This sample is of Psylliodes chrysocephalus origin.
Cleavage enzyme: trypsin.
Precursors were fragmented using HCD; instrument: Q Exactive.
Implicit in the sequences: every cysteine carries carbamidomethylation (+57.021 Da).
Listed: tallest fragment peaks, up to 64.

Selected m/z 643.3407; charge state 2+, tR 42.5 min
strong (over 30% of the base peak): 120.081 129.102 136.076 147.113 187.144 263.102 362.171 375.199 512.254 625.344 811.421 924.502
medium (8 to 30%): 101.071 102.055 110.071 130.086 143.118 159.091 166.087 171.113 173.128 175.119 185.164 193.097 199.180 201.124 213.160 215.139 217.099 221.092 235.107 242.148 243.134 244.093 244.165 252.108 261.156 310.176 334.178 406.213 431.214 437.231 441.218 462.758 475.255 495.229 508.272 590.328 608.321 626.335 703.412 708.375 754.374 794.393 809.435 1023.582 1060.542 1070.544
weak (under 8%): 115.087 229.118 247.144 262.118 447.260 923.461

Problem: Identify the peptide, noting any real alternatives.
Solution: FDVIWLHNNK, very high

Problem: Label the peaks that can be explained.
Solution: 263.10 is b2; 362.17 is b3; 120.08 is F immonium; 811.42 is y6; 512.25 is y4; 625.34 is y5; 924.50 is y7; 147.11 is y1; 129.10 is y1-H2O; 375.20 is y3; 235.11 is a2; 185.16 is VI-CO internal; 110.07 is H immonium; 130.09 is y1-NH3; 159.09 is W immonium; 495.23 is y4-NH3; 1023.58 is y8; 261.16 is y2; 462.76 is y7^2; 334.18 is a3; 437.23 is WLH internal; 794.39 is y6-NH3; 252.11 is HN internal; 608.32 is y5-NH3; 475.26 is b4; 406.21 is y6^2; 213.16 is VI internal; 447.26 is a4

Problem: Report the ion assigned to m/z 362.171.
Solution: It is b3 at m/z 362.171: the first 3 residues (FDV), charge 1+.